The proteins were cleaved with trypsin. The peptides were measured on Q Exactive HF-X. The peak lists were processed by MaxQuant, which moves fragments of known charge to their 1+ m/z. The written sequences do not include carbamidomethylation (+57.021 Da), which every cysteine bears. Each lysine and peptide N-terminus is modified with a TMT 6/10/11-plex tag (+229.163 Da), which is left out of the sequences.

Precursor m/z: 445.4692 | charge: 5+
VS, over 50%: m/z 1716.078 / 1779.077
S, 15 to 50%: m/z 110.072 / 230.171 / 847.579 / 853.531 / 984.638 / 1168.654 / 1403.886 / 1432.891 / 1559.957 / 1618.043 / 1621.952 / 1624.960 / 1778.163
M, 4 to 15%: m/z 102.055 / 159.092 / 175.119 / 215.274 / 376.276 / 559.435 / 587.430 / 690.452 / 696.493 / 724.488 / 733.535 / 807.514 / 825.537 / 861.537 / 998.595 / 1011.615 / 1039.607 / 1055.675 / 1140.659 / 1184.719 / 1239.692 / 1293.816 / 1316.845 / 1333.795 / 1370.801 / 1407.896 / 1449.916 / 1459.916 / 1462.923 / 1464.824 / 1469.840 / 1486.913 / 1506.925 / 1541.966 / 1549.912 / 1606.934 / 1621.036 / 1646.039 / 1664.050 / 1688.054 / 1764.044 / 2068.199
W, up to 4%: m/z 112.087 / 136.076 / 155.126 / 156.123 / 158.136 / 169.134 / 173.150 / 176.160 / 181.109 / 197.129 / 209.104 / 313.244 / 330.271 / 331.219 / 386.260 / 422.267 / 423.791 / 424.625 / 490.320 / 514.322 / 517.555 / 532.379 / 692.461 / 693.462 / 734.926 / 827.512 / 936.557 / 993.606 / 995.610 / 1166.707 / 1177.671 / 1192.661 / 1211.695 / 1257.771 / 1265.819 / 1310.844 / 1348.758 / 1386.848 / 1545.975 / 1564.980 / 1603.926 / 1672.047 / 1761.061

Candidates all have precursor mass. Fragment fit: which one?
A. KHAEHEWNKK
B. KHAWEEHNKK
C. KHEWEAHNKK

C: KHEWEAHNKK. The matched b and y ions number 5 for A, 7 for B and 13 for C.

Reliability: near certain
Interpreted peaks: imm. E (102.055); imm. H (110.072); imm. W (159.092); cleaved tag (230.171); y1+ (376.276); a1+ (559.435); b1+ (587.430); a2+ (696.493); b2+ (724.488); y2+ (733.535); a3+ (825.537); y3+ (847.579); b3+ (853.531); y4+ (984.638); a4+ (1011.615); b4+ (1039.607); y5+ (1055.675); a5+ (1140.659); y6-H2O+ (1166.707); b5+ (1168.654); y6+ (1184.719); a6+ (1211.695); b6+ (1239.692); y7+ (1370.801)